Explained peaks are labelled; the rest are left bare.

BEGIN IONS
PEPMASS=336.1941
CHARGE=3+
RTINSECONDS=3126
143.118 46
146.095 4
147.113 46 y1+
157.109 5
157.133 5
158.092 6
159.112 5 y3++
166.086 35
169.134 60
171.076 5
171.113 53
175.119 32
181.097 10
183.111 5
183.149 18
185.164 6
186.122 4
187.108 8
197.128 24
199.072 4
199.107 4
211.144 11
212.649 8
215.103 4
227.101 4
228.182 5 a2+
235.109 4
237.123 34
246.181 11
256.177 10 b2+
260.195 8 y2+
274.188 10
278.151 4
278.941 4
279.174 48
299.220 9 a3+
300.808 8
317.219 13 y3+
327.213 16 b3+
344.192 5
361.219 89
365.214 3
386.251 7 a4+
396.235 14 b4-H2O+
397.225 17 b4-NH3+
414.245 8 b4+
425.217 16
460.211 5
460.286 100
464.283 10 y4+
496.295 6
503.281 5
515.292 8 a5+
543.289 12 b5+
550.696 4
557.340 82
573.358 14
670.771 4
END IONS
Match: RVASEFGLK (confident)
Modified residues: none; Formula: C45H75N13O13; Theoretical neutral mass: 1005.5607 Da; Error: -0.3 ppm; Explained intensity: 19%; Backbone bonds with an ion: 7 of 8; Source protein: Cystathionine gamma-lyase (Cth, P18757); Position in protein: 122-130; Precursor neutral mass: 1005.560 Da; Order not fixed by the main ion series: R1-V2

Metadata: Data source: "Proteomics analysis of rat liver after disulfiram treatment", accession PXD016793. Species: Rattus norvegicus. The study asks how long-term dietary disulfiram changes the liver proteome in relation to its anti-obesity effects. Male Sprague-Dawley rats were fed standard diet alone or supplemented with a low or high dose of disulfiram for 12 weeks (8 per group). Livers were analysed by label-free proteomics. Conditions of this sample: strain: Sprague-Dawley; material: liver; treatment: none (standard diet alone); dose: 0 mg/kg body weight; medium: standard diet; time: 12 weeks. enzyme=trypsin. Note that the data were acquired on Q Exactive with HCD fragmentation.